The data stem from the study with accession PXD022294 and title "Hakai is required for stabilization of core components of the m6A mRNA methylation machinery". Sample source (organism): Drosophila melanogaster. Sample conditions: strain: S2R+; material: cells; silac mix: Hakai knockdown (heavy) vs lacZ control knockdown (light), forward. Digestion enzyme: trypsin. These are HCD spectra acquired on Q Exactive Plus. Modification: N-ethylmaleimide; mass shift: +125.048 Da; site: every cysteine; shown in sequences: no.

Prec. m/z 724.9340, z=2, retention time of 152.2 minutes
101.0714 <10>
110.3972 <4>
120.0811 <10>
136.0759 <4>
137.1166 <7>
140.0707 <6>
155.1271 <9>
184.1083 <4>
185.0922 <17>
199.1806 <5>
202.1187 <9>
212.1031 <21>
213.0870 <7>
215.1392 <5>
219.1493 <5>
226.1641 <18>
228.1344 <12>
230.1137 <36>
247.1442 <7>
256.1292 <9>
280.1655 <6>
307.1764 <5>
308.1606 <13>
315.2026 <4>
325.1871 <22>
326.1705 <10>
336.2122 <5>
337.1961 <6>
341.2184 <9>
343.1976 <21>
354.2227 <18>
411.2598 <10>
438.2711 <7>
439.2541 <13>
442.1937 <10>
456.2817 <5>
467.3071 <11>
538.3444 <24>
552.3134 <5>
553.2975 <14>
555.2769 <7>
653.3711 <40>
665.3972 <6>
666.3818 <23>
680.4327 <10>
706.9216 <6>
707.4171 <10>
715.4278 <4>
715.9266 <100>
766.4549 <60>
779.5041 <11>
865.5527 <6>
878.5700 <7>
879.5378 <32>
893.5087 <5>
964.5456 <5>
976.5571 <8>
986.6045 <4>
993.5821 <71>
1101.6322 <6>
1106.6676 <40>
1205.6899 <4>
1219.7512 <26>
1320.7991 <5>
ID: QTLLNLLDALQAK[+8.0142] 99%
Calculated monoisotopic mass: 1447.8490 Da | Bond coverage: 12 of 12 | Protein's organism: Drosophila melanogaster | Precursor neutral mass: 1447.853 Da | Order not fixed by the main ion series: none
Annotated peaks: 101.0714 a1, 137.1166 y1-H2O, 155.1271 y1, 202.1187 a2, 212.1031 b2-H2O, 213.0870 b2-NH3, 215.1392 internal-TL, 226.1641 y2, 228.1344 internal-LN, 230.1137 b2, 315.2026 a3, 325.1871 b3-H2O, 326.1705 b3-NH3, 336.2122 y3-H2O, 337.1961 y3-NH3, 341.2184 internal-LLN, 343.1976 b3, 354.2227 y3, 438.2711 b4-H2O, 439.2541 b4-NH3, 456.2817 b4, 467.3071 y4, 538.3444 y5, 552.3134 b5-H2O, 553.2975 b5-NH3, 653.3711 y6, 665.3972 b6-H2O, 666.3818 b6-NH3, 715.9266 precursor-H2O++, 766.4549 y7, 879.5378 y8, 893.5087 b8-H2O, 964.5456 b9-H2O, 976.5571 y9-NH3, 993.5821 y9, 1106.6676 y10, 1205.6899 b11-H2O, 1219.7512 y11, 1320.7991 y12